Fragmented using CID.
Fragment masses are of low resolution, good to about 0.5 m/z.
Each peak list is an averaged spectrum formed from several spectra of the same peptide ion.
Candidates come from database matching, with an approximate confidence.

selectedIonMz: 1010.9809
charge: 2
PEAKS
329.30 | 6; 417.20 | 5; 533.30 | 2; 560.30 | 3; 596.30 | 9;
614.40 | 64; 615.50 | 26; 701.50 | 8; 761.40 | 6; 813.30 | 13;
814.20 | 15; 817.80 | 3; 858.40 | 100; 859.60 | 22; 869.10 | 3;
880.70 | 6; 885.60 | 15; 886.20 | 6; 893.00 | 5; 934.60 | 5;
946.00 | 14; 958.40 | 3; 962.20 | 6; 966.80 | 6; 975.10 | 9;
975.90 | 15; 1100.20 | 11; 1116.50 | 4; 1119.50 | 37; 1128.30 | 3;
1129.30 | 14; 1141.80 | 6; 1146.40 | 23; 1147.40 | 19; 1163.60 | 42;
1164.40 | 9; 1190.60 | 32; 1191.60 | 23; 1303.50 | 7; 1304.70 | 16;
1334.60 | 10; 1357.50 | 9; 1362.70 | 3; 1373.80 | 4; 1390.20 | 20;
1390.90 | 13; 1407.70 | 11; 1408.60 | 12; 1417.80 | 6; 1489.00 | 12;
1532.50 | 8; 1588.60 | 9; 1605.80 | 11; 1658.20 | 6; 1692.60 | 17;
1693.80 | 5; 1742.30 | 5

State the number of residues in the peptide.
The peptide is 18 residues long.

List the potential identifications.
1) NM[Oxidation]NIDNIANFPFPTSPGR (99%)

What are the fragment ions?
y3 at 329.30, y10 2+ at 560.30, y6-H2O or y11 2+ at 596.30, y6 at 614.40, y6 isotope at 615.50, y7 at 761.40, b7-H2O at 813.30, y8 at 858.40, y8 isotope at 859.60, y16 2+ at 880.70, y10 at 1119.50, b10 at 1163.60, b10 isotope at 1164.40, y11 at 1190.60, y11 isotope at 1191.60, b12 at 1407.70, y13 at 1417.80, b14 at 1605.80

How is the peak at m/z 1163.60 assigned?
mz=1163.60; ion=b10; description=the first 10 residues (NMNIDNIANF), charge 1+

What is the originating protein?
Putative ATP-dependent RNA helicase PB1A10.06c (SPAPB1A10.06c, Q9HDY4), residues 829 to 846.

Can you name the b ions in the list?
b10, b12 and b14.

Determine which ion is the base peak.
The annotation at m/z 858.40 is y8, which stands for the last 8 residues (PFPTSPGR), charge 1+.